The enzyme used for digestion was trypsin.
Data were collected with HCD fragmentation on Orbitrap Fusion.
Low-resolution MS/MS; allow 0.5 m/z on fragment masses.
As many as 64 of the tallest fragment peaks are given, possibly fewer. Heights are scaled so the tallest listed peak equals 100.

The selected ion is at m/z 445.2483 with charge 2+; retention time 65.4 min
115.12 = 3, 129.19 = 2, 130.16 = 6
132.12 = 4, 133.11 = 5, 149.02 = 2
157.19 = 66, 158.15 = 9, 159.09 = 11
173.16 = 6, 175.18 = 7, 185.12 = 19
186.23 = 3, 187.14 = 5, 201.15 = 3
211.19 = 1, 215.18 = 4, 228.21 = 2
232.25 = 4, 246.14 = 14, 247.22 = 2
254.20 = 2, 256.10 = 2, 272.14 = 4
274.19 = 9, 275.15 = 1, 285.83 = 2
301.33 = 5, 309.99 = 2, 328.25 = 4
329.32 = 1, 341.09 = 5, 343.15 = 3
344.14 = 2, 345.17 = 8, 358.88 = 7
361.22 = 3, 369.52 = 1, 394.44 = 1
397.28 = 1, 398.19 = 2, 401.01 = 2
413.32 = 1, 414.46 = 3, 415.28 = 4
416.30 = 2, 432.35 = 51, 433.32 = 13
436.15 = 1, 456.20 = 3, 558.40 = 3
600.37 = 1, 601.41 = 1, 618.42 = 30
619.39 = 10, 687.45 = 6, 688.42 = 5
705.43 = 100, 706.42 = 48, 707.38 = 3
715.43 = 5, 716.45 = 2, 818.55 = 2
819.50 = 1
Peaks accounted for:
mz,ion
175.18,y1 +R
232.25,y2 +G
432.35,y4 +SL
618.42,y5 +W
705.43,y6 +S
818.55,y7 +L
185.12,b2 +AL
272.14,b3 +S
715.43,b7
215.18,y2-NH3
328.25,y3-NH3
415.28,y4-NH3
157.19,a2
159.09,W immonium
433.32,y4 iso1
619.39,y5 iso1
706.42,y6 iso1
716.45,b7 iso1
819.50,y7 iso1
Leading candidate: ALSWSLGR (very strong, 99%)
Theoretical neutral mass: 888.4818 Da
Precursor mass error: +0.3 ppm
Matched intensity: 71%
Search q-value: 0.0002